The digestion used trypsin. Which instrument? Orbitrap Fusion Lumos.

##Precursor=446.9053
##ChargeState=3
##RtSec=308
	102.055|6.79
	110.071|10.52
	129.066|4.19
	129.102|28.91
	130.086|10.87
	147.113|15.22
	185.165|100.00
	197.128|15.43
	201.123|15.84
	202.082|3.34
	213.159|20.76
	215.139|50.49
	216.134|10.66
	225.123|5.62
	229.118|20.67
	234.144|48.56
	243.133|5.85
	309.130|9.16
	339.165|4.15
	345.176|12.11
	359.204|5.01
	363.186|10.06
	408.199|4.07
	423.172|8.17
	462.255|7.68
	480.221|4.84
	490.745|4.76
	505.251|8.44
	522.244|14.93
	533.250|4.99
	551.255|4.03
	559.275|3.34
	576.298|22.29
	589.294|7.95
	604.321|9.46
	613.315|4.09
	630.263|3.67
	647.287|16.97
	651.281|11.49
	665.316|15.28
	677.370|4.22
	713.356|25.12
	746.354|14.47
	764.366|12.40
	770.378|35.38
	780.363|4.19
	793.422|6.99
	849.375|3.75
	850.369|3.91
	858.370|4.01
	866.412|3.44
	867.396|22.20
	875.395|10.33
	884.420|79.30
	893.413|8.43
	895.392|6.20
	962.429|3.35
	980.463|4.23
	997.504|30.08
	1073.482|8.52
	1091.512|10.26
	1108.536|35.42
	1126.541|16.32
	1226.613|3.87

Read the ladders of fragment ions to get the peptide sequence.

Given a precursor m/z of 446.9053 and a charge of 3+, the neutral mass equals 1337.694 Da.

y series, read from the C-terminus, beginning at water plus a proton (19.018):
y1 147.113: +128.095 = K
y2 234.144: +87.031 = S
y3 363.186: +129.042 = E
y4 462.255: +99.069 = V
y5 576.298: +114.043 = N
y6 713.356: +137.058 = H
y7 770.378: +57.022 = G
y8 884.420: +114.042 = N
y9 997.504: +113.084 = L/I
y10 1126.541: +129.037 = E
Last y -> MH+ (whole peptide): 212.16 = possibly L/I + V (order not shown)

Partial sequence: <gap 212.16>ELNGHNVESK. Any L could be I.

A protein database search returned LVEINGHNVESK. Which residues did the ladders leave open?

Gap 212.16 -> LV (212.152)
Peptide mass: 1337.694 Da (calculated).

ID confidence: almost certain, 99%
Peak labels:
147.113,y1+
234.144,y2+
363.186,y3+
462.255,y4+
576.298,y5+
713.356,y6+
770.378,y7+
884.420,y8+
997.504,y9+
1126.541,y10+
613.315,y11++
213.159,b2+
129.102,y1-H2O+
130.086,y1-NH3+
216.134,y2-H2O+
345.176,y3-H2O+
559.275,y5-NH3+
866.412,y8-H2O+
867.396,y8-NH3+
490.745,y9-NH3++
1108.536,y10-H2O+
185.165,a2+
201.123,internal-VE-CO
215.139,internal-EI-CO
225.123,internal-EI-H2O
229.118,internal-VE
243.133,internal-EI
309.130,internal-NGH
408.199,internal-GHNV
423.172,internal-NGHN
480.221,internal-HNVE
102.055,immonium E
110.071,immonium H